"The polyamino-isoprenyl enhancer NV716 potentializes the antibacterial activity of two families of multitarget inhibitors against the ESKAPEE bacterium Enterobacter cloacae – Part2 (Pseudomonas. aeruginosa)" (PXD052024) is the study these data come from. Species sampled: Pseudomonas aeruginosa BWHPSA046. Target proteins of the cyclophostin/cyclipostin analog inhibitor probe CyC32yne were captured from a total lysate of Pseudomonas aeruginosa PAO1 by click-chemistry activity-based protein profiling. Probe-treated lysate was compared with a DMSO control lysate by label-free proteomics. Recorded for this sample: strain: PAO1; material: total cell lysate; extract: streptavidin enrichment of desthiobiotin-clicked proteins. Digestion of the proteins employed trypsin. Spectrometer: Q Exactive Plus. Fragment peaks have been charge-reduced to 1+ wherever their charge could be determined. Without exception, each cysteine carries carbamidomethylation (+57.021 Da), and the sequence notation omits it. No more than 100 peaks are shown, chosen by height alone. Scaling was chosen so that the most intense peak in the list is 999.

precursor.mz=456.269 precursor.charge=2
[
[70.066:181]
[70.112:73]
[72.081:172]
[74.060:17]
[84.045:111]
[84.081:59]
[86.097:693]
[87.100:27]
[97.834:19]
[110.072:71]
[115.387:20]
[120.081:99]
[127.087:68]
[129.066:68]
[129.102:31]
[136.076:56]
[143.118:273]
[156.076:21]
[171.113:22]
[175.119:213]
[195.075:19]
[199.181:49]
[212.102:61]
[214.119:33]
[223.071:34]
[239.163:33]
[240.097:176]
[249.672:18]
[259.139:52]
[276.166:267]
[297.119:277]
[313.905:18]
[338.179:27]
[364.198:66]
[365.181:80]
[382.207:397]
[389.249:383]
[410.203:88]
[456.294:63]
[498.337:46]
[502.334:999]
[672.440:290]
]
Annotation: {"74.060": "T immonium", "84.045": "a1", "86.097": "L/I immonium", "87.100": "L/I immonium M+1", "143.118": "int(GI-CO)", "171.113": "int(GI)", "175.119": "y1", "212.102": "a2", "223.071": "b2-NH3", "240.097": "b2", "259.139": "y2-NH3", "276.166": "y2", "297.119": "b3", "382.207": "a4", "389.249": "y3", "410.203": "b4", "502.334": "y4", "672.440": "y6"}
Candidate: [Gln->pyro-Glu]-QQGILITR
Confidence in the match: near certain
Explained intensity: 76%
Cleavages seen: 6 of 7
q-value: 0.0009
Protein's organism: Pseudomonas aeruginosa
Observed mass: 910.523 Da
Order taken from the database: Q1-Q2